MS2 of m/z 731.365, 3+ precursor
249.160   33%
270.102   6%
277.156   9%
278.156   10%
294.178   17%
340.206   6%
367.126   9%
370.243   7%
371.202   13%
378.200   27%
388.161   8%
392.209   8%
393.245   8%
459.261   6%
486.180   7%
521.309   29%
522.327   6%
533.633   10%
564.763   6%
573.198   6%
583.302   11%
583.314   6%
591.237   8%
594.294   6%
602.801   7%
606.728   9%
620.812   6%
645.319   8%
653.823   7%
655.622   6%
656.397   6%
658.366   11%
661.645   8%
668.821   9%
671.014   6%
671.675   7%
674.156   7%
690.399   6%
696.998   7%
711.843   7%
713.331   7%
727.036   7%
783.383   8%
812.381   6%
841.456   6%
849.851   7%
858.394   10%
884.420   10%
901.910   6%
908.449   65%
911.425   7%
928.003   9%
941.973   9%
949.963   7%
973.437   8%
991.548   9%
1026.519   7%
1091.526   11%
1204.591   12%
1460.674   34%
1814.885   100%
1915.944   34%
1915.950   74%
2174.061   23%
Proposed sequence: YLTPDGDLILC(cam)SWHGAVFK - 90%
Modified residues: carbamidomethylation on C11; Molecular formula: C102H150N24O28S; Monoisotopic mass: 2191.0772 Da; Backbone bonds with an ion: 8 of 18; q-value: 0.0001; Protein's organism: Caulobacter vibrioides; Measured neutral mass: 2191.073 Da
Fragment assignments: 294.178: y2+; 393.245: y3+; 521.309: y5+; 658.366: y6+; 1091.526: y9+; 1204.591: y10+; 602.801: y10++; 1814.885: y16+; 1915.944: y17+; 277.156: b2+; 378.200: b3+; 949.963: b17++; 594.294: y10-NH3++; 249.160: a2+

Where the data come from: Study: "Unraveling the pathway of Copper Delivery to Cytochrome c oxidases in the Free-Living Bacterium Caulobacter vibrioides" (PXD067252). Sampled organism(s): Caulobacter vibrioides NA1000. Recorded for this sample: strain: NA1000; material: whole cells. Proteins were cut into peptides with trypsin. Acquisition instrument: timsTOF Pro.